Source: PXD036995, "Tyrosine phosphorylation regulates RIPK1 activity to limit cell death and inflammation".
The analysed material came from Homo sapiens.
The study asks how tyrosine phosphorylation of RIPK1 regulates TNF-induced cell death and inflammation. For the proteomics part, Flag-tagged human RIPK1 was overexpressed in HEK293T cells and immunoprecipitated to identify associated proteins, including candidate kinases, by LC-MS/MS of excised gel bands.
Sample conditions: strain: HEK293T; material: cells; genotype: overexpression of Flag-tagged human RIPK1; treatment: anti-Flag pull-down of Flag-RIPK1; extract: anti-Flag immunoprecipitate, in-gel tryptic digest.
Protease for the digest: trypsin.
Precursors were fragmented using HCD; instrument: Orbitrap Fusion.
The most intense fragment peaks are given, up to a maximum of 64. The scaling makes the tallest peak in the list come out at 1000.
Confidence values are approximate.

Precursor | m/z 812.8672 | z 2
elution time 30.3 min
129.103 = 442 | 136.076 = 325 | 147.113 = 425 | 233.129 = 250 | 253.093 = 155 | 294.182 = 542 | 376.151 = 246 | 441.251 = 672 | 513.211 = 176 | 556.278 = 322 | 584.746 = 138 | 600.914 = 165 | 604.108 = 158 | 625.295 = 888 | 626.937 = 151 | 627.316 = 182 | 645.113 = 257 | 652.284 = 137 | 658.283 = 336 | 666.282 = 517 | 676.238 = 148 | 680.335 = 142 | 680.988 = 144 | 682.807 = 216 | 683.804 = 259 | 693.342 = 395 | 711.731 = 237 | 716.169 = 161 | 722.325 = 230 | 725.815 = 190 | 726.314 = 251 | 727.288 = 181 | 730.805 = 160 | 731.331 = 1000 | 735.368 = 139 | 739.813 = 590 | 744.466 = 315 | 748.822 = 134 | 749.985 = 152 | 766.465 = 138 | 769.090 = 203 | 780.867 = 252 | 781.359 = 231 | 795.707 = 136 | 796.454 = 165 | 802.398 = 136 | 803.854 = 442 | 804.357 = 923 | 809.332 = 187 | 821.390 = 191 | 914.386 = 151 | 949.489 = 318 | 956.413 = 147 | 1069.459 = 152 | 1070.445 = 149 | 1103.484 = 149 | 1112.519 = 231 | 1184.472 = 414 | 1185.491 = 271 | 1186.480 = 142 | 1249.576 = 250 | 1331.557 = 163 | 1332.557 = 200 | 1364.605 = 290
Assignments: 129.103 -> y1-H2O; 136.076 -> Imm-Y; 147.113 -> y1; 233.129 -> a2; 253.093 -> int. DH; 294.182 -> y2; 376.151 -> b3; 441.251 -> y3; 513.211 -> b4; 556.278 -> y4; 625.295 -> y9++; 666.282 -> b10++; 676.238 -> b5; 682.807 -> y10++; 693.342 -> y5; 722.325 -> y11-H2O++; 730.805 -> b11-H2O++; 731.331 -> y11++; 739.813 -> b11++; 803.854 -> prec-H2O++; 804.357 -> prec-NH3++; 821.390 -> y6; 914.386 -> b7-H2O; 949.489 -> y7; 1069.459 -> b8; 1112.519 -> y8; 1184.472 -> b9; 1249.576 -> y9; 1331.557 -> b10; 1332.557 -> b10 13C; 1364.605 -> y10
Possible identities:
1) YPDHM(diox)KQHDFFK (confidence 90%)
Modified residues: dioxidation on M5 | Chemical formula: C74H101N19O21S | Precursor error: +3.6 ppm | Cleavages seen: 11 of 11 | Source protein: Green fluorescent protein (GFP, P42212) | Residues: 74-85 | Taxon: Aequorea victoria | Measured neutral mass: 1623.720 Da | Order not shown by the fragments: none